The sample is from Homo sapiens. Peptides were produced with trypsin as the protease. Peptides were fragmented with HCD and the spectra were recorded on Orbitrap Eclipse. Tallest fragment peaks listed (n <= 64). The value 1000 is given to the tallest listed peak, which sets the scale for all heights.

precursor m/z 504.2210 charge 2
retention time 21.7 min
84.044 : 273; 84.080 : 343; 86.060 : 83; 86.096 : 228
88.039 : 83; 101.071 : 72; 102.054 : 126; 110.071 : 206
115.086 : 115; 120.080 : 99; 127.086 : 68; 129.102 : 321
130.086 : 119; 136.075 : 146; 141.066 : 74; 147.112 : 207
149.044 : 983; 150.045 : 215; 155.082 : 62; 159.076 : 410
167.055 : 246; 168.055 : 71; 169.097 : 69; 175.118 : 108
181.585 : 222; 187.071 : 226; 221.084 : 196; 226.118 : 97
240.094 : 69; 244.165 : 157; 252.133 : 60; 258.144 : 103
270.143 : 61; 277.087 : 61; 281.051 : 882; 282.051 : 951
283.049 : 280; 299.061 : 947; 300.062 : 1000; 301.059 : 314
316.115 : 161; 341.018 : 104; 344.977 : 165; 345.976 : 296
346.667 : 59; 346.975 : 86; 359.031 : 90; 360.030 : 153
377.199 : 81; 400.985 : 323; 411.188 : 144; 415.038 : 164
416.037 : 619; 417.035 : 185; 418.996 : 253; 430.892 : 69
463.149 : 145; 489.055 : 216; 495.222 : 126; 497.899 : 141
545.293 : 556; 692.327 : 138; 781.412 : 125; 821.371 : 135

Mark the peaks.
m/z 147.11: y1
m/z 377.20: y3
m/z 545.29: y5
m/z 692.33: y6
m/z 346.67: y6++
m/z 821.37: y7
m/z 411.19: y7++
m/z 187.07: b2
m/z 316.12: b3
m/z 463.15: b4
m/z 129.10: y1-H2O
m/z 130.09: y1-NH3
m/z 258.14: y2-H2O
m/z 88.04: a1
m/z 159.08: a2
m/z 84.04: immonium E-H2O
m/z 84.08: immonium K-NH3
m/z 102.05: immonium E

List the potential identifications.
DAEM[Oxidation]PATEK - 0.99